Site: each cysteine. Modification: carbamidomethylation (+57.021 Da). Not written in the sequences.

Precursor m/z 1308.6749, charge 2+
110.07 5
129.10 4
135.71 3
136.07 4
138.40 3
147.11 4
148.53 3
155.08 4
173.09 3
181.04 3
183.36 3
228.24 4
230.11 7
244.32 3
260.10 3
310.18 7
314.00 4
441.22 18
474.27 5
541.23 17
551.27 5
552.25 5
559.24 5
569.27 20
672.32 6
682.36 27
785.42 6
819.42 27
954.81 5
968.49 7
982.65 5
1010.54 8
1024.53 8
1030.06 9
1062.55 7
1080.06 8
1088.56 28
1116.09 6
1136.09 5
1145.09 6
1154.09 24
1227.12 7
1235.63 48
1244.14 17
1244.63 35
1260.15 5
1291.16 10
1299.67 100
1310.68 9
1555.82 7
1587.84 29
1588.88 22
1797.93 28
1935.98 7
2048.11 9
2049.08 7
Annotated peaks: 110.07 [immonium H], 129.10 [y1-H2O], 136.07 [immonium Y], 147.11 [y1], 173.09 [a2], 230.11 [int(TQ)], 310.18 [y2], 441.22 [y3], 541.23 [b5-H2O], 551.27 [y4-H2O], 552.25 [y4-NH3], 559.24 [b5], 569.27 [y4], 672.32 [b6], 682.36 [y5], 785.42 [b7], 819.42 [y6], 1024.53 [b17 2+], 1080.06 [b18-NH3 2+], 1088.56 [b18 2+], 1145.09 [b19-H2O 2+], 1154.09 [b19 2+], 1227.12 [b20-NH3 2+], 1235.63 [b20 2+], 1244.14 [y20 2+], 1244.63 [y20 2+ iso1], 1299.67 [precursor-H2O 2+], 1555.82 [b13], 1587.84 [y12], 1797.93 [b15]
Peptide call: EATQELIEDLRKELEHLQMYK
Confidence: 0.99
Modified residues: none
Protein: Rab11 family-interacting protein 4 (RAB11FIP4, Q86YS3)
Taxon: Homo sapiens
Measured neutral mass: 2615.335 Da
Stretches of unproven order: A2-E5, E8-D9, L10-E13, L14-E15

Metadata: In terms of species, the sample is from Homo sapiens. Enzyme used for proteolysis: trypsin. Fragmentation: HCD.